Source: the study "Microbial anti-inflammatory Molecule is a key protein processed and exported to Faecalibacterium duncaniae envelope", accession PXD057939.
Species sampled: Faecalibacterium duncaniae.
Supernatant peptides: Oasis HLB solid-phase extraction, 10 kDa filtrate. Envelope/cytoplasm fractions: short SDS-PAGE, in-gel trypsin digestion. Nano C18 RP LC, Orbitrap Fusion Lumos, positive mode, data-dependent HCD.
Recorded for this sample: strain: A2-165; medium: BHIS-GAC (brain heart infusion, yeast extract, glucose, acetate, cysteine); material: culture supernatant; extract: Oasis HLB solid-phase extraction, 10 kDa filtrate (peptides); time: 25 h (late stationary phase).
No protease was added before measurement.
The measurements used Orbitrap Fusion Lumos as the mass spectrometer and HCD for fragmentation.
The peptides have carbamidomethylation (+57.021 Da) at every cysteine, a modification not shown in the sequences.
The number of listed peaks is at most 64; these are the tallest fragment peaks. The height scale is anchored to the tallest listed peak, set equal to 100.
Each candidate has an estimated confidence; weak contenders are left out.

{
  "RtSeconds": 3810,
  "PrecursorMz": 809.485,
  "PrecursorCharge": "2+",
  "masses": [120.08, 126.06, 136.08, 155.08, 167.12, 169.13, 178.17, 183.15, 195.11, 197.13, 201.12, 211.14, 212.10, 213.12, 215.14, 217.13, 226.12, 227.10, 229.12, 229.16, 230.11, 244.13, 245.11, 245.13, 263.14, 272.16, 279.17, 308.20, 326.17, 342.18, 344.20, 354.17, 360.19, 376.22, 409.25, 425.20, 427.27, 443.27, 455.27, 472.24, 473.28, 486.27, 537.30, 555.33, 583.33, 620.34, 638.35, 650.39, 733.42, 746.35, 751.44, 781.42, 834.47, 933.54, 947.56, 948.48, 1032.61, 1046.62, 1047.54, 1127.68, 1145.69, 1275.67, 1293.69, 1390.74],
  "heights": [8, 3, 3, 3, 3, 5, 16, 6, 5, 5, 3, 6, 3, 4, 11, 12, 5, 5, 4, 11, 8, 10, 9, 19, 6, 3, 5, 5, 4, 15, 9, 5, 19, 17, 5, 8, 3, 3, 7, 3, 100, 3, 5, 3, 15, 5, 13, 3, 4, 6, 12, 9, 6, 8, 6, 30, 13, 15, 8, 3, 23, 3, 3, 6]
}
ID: IPPLTQTPVVVPPFL
Confidence: almost certain
Other candidates: none close
Modified residues: none; Formula: C80H128N16O19; Calculated mass: 1616.9542 Da; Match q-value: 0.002; Protein match: Beta-casein (CSN2, P02666); Position in protein: 89-103; Organism: Bos taurus; Precursor neutral mass: 1616.955 Da
Peak annotations:
y2	279.17
y3	376.22
y4	473.28
b2	211.14
b3	308.20
b6	650.39
b7	751.44
b9	947.56
b10	1046.62
b11	1145.69
y4-H2O	455.27
b7-H2O	733.42
b11-H2O	1127.68
a2	183.15
internal-PPF	342.18
internal-PPLT	409.25
internal-PPLTQ	537.30
internal-PPLTQT	638.35
immonium F	120.08